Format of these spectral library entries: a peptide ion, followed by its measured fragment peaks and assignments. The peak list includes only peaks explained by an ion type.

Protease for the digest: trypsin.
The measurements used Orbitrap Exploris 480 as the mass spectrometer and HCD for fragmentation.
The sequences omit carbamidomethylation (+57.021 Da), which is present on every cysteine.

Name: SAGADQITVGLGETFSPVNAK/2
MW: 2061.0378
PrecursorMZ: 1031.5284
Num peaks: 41
120.081 5 imm. F
129.102 5 y1-H2O
147.113 6 y1
159.077 6 b2
216.098 8 b3
242.151 4 int(QI)
244.093 16 int(DQ)
287.135 10 b4
315.130 6 int(ADQ)
332.192 15 y3
357.177 4 int(DQI)
372.150 6 int(GADQ)
382.208 4 int(PVNA)
384.151 11 b5-H2O
402.162 13 b5
511.288 7 y5-NH3
512.209 15 b6-H2O
528.314 54 y5
530.218 19 b6
625.294 9 b7-H2O
626.282 5 b7-NH3
643.303 22 b7
726.340 12 b8-H2O
744.352 8 b8
762.414 10 y7
825.408 11 b9-H2O
843.421 6 b9
863.458 15 y8
882.430 7 b10-H2O
900.442 5 b10
992.503 9 y9
1013.524 4 b11
1049.524 52 y10
1162.604 15 y11
1201.623 6 y12-H2O
1202.618 7 y12-H2O 13C
1219.629 100 y12
1318.699 29 y13
1401.732 4 y14-H2O
1419.744 65 y14
1532.830 16 y15
ID confidence: high, 99%